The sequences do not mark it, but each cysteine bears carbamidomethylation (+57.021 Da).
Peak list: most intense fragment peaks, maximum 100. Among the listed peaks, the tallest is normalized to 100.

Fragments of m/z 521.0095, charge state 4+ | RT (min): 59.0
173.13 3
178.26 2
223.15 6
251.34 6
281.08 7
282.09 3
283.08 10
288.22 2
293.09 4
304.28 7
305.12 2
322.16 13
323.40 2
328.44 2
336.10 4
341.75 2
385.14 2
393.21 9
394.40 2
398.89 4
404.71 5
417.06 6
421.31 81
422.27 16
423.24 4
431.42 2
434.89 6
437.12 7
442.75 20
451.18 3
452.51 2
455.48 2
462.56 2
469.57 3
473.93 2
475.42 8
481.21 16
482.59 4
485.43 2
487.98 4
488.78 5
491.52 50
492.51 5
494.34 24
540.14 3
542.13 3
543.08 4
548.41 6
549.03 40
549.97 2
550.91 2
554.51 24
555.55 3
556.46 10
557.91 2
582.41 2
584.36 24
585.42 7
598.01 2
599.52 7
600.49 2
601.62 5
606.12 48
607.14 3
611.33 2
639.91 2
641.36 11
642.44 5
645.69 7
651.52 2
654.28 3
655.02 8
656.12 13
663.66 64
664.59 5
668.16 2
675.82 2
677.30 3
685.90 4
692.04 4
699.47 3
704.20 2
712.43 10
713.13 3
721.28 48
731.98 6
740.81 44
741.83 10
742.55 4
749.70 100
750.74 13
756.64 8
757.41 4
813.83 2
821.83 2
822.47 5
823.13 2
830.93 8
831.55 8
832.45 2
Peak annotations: 322.16: b3; 393.21: a4; 421.31: b4; 422.27: b4 M+1; 442.75: y11^3; 481.21: y4-NH3 or y12^3; 491.52: y8^2; 549.03: y9^2; 554.51: y14^3; 556.46: a5; 584.36: b5; 585.42: b5 M+1; 606.12: y10^2; 641.36: b6; 642.44: b6 M+1; 663.66: y11^2; 712.43: y6; 721.28: y12^2; 749.70: y13^2
Proposed peptide: HIAVYGDDNDLRLTGRHE
Confidence in the match: confident
Not ruled out: none in contention
PTMs: none; Monoisotopic mass: 2080.0086 Da; Error: +0.1 ppm; Backbone bonds with an ion: 9 of 17; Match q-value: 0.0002; Protein: Glutamine synthetase (gln1, Q09179); Location: 285-302; Residues whose order the peaks leave open: H1-A3, L11-R12, L13-E18

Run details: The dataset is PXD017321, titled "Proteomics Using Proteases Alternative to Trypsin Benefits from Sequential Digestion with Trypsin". This sample is of Schizosaccharomyces pombe OY26 origin. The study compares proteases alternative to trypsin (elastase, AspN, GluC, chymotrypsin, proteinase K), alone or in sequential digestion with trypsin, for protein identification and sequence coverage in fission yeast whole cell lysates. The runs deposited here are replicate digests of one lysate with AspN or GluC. Recorded for this sample: strain: oy26; material: whole cell lysate; extract: in-gel digest with GluC. Proteins were proteolysed with Glu-C. How were the spectra acquired? On LTQ Orbitrap Elite, using CID. The fragment scans are low resolution (about ±0.5 m/z).